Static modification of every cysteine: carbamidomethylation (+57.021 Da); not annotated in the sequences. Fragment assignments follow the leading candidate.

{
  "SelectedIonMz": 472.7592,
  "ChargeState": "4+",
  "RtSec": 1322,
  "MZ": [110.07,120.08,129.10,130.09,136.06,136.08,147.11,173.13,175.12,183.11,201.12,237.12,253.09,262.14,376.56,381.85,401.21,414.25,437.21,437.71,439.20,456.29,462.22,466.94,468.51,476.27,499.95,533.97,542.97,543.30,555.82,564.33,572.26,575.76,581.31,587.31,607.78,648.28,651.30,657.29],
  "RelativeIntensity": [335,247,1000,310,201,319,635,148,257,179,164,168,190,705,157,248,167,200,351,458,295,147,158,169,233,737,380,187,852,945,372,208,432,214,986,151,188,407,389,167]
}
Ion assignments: y1-18 (129.10), b17^3 (581.31), b16^3 iso1 (543.30), b16^3 (542.97), b14^3 (476.27), y2 (262.14), y1 (147.11), y6 (648.28), b15^3 (499.95), b11-17^2 (555.82), y1-17 (130.09), p-17^4 (468.51), b11^2 (564.33), b12^3 (414.25), y4 (462.22), b11^3 (376.56)
Top candidate: RGPARPRPAPAIGEAEDK
Certainty: probable, 90%
PTMs: none | Molecular formula: C80H134N28O25 | Intensity explained: 59% | Bonds covered: 6 of 17 | Observed mass: 1887.008 Da | Order not fixed by the main ion series: R1-A11, G13-E14

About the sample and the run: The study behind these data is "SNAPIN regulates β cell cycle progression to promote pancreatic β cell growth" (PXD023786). Sample origin: Mus musculus. Sample conditions: strain: Min6; material: pancreatic beta cell line cells; treatment: anti-Flag pull-down; extract: Flag immunoprecipitation eluate. Enzymatic digestion was performed using trypsin. Fragmentation: HCD; instrument: Orbitrap Fusion Lumos.